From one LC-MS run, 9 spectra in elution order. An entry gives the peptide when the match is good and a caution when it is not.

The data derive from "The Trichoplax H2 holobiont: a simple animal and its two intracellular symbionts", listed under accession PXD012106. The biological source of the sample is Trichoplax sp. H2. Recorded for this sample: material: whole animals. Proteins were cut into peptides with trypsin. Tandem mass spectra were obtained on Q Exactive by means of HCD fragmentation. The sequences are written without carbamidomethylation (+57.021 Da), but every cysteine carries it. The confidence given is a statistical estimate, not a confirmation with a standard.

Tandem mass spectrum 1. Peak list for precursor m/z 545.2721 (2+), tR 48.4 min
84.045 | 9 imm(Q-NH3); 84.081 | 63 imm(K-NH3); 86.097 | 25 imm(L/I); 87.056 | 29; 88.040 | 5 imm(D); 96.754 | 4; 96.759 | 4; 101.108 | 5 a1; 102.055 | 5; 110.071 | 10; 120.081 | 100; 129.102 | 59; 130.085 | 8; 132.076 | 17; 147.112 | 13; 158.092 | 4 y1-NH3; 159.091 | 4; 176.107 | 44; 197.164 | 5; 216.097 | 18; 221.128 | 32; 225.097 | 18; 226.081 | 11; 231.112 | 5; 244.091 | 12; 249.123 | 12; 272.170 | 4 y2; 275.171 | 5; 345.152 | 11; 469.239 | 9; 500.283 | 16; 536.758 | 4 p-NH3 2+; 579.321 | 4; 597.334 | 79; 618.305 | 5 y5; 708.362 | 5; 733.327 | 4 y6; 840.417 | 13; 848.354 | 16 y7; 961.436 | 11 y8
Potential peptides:
- KLDDSMQPR	90%
PTMs: none
Precursor mass error: +1.1 ppm
Cleavages seen: 5 of 8
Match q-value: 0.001
Residues the ladder does not order: S5-Q7, P8-R9
Probably co-isolated: FTNEPPQGAK, 2+, precursor 544.77. Ions: 147.112 = y1, 249.123 = b2, 275.171 = y3, 500.283 = y5, 597.334 = y6, 840.417 = y8

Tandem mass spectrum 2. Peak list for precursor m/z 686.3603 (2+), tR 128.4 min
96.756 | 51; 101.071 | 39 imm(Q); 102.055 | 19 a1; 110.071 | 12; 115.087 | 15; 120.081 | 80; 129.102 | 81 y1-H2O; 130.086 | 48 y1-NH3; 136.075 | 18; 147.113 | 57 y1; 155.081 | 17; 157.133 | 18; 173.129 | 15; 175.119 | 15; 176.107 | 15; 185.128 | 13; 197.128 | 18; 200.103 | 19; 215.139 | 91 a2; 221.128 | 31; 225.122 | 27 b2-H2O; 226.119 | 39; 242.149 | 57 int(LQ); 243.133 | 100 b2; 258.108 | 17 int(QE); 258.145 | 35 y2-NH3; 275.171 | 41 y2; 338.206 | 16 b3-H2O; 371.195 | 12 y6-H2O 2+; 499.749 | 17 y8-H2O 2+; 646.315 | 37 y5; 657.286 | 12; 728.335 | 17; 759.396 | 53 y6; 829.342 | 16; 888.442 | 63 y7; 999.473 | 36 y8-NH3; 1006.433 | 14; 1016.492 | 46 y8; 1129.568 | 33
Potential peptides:
- ELLQEINEQQK	99%
PTMs: none
Precursor mass error: +1.4 ppm
Cleavages seen: 7 of 10
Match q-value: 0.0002
Residues the ladder does not order: E1-L2, N7-Q9

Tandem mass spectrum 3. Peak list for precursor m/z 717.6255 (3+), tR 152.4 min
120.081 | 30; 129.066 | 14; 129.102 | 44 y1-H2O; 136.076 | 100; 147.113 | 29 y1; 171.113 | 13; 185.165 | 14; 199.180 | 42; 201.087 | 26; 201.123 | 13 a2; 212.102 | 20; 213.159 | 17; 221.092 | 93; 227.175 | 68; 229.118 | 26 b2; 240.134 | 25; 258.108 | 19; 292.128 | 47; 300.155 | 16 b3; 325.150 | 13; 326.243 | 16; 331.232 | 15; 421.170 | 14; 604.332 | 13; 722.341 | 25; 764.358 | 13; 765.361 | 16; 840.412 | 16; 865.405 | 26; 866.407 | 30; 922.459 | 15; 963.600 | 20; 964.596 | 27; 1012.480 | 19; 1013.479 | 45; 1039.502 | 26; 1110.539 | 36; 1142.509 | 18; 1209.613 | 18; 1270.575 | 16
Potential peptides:
- IDAVDDEEEWHATCDSMK	60%
Probably co-isolated: YGAEFTCASDLAK, 2+, precursor 716.82. Ions: 221.092 = b2, 292.128 = b3, 331.232 = y3, 421.170 = b4, 604.332 = y6, 764.358 = y7, 865.405 = y8, 1012.480 = y9

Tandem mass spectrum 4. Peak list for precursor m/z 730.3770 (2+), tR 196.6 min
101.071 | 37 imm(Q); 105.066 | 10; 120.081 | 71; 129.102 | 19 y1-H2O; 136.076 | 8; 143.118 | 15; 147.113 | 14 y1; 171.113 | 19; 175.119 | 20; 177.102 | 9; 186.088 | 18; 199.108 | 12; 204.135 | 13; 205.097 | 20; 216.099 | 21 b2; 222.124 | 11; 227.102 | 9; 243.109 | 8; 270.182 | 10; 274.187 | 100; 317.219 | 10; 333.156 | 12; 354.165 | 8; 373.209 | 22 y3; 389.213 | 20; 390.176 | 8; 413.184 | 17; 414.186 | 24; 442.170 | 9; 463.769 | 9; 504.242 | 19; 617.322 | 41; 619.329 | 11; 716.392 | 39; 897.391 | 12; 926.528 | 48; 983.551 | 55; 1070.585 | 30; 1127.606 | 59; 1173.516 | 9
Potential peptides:
- SQMNELITGLPEK	90%
PTMs: none
Precursor mass error: +0.4 ppm
Cleavages seen: 3 of 12
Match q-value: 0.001
Residues the ladder does not order: S1-Q2, M3-L10, P11-E12

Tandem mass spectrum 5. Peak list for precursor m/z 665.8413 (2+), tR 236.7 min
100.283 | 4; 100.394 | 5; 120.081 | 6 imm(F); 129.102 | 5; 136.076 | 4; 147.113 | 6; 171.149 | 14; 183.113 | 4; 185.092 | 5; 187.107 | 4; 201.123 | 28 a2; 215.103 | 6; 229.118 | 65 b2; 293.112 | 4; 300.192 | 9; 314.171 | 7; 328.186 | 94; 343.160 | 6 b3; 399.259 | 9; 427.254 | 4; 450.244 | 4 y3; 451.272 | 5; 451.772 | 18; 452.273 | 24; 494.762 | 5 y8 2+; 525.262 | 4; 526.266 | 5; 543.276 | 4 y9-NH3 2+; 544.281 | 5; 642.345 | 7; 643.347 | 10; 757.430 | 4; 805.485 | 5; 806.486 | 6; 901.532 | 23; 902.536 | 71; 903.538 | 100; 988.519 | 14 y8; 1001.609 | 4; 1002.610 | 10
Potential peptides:
- DLNPDVNIFQR	90%
PTMs: none
Precursor mass error: +0.3 ppm
Cleavages seen: 3 of 10
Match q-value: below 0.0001
Residues the ladder does not order: D1-L2, P4-I8, F9-R11

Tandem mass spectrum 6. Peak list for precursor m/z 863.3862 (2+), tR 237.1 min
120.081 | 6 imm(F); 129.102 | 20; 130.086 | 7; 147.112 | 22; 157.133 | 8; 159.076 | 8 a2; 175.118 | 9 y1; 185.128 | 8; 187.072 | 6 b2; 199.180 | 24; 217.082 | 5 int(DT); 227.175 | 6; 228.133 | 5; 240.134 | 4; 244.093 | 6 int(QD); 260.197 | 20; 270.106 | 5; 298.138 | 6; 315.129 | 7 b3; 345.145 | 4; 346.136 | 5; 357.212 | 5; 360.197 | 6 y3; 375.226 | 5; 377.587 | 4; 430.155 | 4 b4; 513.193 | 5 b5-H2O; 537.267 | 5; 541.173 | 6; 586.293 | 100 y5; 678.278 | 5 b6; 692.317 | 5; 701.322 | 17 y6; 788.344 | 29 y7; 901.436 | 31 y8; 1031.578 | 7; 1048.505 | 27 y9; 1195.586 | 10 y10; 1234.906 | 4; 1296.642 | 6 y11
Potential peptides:
- DAQDTFFLSDPENAR	99%
PTMs: none
Precursor mass error: -3.7 ppm
Cleavages seen: 11 of 14
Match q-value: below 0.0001
Residues the ladder does not order: D1-A2, P11-E12, N13-A14

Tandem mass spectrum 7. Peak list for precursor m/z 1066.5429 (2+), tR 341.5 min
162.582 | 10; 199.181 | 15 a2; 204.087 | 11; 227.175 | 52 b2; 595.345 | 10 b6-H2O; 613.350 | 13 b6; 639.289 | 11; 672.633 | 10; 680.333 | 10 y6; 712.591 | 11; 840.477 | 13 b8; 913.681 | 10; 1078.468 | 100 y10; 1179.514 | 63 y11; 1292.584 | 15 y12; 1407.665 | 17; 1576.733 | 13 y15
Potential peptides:
- ILLESGLNITPADDFEDAAK	90%
PTMs: none
Precursor mass error: +1.3 ppm
Cleavages seen: 7 of 19
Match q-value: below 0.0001
Residues the ladder does not order: L3-S5, L7-N8, P11-D14, F15-K20

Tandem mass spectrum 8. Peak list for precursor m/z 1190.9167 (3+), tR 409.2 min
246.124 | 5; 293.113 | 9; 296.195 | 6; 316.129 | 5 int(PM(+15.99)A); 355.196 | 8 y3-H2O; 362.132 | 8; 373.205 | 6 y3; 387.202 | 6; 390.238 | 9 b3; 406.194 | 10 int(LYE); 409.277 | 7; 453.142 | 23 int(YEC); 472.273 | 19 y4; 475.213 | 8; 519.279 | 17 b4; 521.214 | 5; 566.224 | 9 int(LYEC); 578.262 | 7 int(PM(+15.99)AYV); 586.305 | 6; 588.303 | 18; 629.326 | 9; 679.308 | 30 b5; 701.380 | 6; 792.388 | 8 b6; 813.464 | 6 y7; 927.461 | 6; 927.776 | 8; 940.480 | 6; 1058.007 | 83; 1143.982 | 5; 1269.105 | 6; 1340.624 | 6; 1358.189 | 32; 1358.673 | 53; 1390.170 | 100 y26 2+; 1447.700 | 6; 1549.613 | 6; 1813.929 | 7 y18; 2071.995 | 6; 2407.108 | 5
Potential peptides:
- LLYECIPM(+15.99)AYVMEQAGGLATTGEKDILDVEPK	45%
- LLYECIPMAYVM(+15.99)EQAGGLATTGEKDILDVEPK	45%
Too few site-determining ions to place the modification firmly.

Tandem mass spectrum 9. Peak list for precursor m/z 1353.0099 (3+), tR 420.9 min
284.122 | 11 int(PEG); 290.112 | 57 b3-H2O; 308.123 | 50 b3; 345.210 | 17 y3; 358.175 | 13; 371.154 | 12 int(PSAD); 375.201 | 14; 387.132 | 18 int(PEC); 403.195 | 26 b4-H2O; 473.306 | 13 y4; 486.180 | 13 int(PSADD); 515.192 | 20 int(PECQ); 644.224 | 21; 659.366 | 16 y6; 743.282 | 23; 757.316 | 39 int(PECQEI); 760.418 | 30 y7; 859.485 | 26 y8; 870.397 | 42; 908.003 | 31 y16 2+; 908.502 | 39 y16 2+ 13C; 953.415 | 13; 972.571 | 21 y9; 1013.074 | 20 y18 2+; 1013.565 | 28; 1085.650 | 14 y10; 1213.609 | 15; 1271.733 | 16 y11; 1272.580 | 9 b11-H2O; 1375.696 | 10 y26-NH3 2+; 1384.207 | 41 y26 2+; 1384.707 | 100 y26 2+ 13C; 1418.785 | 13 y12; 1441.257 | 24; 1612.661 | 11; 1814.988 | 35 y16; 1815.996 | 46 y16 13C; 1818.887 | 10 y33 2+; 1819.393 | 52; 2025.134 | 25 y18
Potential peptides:
- GYSIPECQEILPSADDGAEPLPEGLFWLLVTGEKPTK	90%
PTMs: only the fixed ones
Precursor mass error: +0.0 ppm
Cleavages seen: 14 of 36
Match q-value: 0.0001
Residues the ladder does not order: G1-S3, P5-L11, P12-E19, P20-L21, P22-L25, G32-E33, P35-K37